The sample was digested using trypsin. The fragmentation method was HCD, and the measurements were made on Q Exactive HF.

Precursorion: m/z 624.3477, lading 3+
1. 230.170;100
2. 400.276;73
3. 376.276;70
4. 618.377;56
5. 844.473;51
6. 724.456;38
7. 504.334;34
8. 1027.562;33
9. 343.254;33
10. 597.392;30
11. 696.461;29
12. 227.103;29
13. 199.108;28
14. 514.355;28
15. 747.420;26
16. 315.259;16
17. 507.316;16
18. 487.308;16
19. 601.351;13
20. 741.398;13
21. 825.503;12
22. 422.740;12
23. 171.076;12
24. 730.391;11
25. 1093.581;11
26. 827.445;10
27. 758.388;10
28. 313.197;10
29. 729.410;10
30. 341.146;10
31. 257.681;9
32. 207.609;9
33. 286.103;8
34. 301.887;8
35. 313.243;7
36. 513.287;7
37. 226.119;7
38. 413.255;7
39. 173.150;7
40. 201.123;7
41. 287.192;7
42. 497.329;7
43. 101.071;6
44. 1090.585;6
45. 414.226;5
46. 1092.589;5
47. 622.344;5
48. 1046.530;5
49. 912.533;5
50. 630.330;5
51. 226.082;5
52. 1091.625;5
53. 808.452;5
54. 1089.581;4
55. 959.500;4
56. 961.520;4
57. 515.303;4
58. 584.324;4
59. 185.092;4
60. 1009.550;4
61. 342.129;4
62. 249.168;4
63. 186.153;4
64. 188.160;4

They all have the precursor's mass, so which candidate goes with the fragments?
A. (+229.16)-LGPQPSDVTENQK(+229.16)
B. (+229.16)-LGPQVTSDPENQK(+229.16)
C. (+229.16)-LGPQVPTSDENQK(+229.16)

Option B: (+229.16)-LGPQVTSDPENQK(+229.16).

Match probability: 99%
Ion assignments: 376.276 y1 | 504.334 y2 | 618.377 y3 | 747.420 y4 | 844.473 y5 | 422.740 y5^2+ | 959.500 y6 | 1046.530 y7 | 343.254 b1 | 400.276 b2 | 497.329 b3 | 724.456 b5 | 825.503 b6 | 912.533 b7 | 1027.562 b8 | 487.308 y2-NH3 | 601.351 y3-NH3 | 729.410 y4-H2O | 730.391 y4-NH3 | 827.445 y5-NH3 | 414.226 y5-NH3^2+ | 1009.550 b8-H2O | 315.259 a1 | 696.461 a5 | 199.108 PE-CO internal | 201.123 VT internal | 226.119 PQ internal | 227.103 PE internal | 341.146 PEN internal | 342.129 DPE internal | 101.071 immonium Q | 230.170 intact tag